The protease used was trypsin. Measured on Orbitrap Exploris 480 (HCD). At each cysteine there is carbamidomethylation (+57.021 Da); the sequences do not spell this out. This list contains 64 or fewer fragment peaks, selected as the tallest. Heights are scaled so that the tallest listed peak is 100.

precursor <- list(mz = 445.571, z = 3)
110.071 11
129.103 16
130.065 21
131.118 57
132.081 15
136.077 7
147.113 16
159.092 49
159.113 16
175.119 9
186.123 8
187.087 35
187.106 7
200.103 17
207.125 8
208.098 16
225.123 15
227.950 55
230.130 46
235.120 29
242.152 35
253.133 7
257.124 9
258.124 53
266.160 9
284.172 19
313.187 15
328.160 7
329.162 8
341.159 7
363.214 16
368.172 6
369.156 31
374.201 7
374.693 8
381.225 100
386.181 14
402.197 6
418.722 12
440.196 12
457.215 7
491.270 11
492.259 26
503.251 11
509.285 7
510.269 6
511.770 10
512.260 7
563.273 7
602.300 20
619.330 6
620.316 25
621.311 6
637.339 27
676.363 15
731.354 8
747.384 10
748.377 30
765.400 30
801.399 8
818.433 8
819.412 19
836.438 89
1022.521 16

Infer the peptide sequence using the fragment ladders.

The precursor appears at m/z 445.571 with charge 3+; its neutral mass is 1333.691 Da.

With water plus a proton (19.018) as the starting point, the y ladder from the C-terminus reads:
y1 147.113: +128.095 = K
y2 284.172: +137.059 = H
y3 381.225: +97.053 = P
y4 509.285: +128.060 = Q
y5 637.339: +128.054 = Q
y6 765.400: +128.061 = Q
y7 836.438: +71.038 = A
y8 1022.521: +186.083 = W
Gap between the last y ion and the whole peptide (MH+): 312.18 = a gap (residues unknown)

For the b series, read from the N-terminus and start from a proton (1.007):
b2 242.152: +241.145 = tentatively L/I + Q, order unknown
b3 313.187: +71.035 = A

Putting the steps together: (241.145 Da)AWAQQQPHK. This is not a full sequence.

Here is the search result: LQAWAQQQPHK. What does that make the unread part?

Gap 241.145 -> LQ (241.143)
The peptide's calculated mass is 1333.689 Da.

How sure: 99%
Ion assignments:
110.071 Imm-H
129.103 y1-18
147.113 y1
159.092 Imm-W
200.103 internal-QA
207.125 internal-PH-28
225.123 b2-17
230.130 internal-AW-28
235.120 internal-PH
242.152 b2
257.124 internal-QQ
258.124 internal-AW
266.160 y2-18
284.172 y2
313.187 b3
328.160 internal-AQQ
329.162 internal-AWA
363.214 y3-18
374.693 y6-17^2
381.225 y3
386.181 internal-QAW
418.722 y7^2
491.270 y4-18
492.259 y4-17
503.251 y8-17^2
509.285 y4
511.770 y8^2
620.316 y5-17
637.339 y5
748.377 y6-17
765.400 y6
819.412 y7-17
836.438 y7
1022.521 y8